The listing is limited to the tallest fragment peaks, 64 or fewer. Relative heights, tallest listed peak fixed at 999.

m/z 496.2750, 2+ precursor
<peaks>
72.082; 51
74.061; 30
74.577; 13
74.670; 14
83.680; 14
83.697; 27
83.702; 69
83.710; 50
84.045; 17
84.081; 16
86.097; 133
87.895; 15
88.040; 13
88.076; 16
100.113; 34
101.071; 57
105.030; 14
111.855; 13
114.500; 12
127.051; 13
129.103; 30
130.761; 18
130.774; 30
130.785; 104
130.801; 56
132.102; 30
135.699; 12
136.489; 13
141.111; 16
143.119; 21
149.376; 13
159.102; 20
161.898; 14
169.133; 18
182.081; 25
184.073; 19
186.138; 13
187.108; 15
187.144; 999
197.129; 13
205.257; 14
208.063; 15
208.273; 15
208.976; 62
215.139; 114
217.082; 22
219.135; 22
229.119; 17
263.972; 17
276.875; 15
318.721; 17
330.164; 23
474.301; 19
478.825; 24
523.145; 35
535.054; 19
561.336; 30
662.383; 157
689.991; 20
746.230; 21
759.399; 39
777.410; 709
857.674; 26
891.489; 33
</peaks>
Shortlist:
  TIDTSRVSL | 0.99
Modifications: none
Theoretical neutral mass: 990.5346 Da
Share of listed intensity explained: 68%
Bond coverage: 6 of 8
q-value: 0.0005
From protein: ADP-dependent glucokinase (ADPGK, Q9BRR6)
Residues: 419-427
Taxon: Homo sapiens
Measured neutral mass: 990.535 Da
Residues the ladder does not order: T1-I2, R6-V7
Fragment assignments:
  72.082 Imm-V
  74.061 a1
  86.097 Imm-L/I
  88.040 Imm-D
  132.102 y1
  187.108 internal VS
  187.144 a2
  197.129 b2-H2O
  215.139 b2
  217.082 internal DT
  219.135 y2
  229.119 internal ID
  330.164 b3
  474.301 y4
  561.336 y5
  662.383 y6
  759.399 y7-H2O
  777.410 y7

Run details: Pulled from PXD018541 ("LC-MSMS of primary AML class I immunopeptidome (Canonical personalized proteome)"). Origin (species): Homo sapiens. These are peptides measured without any protease digest. Data were collected on Q Exactive HF.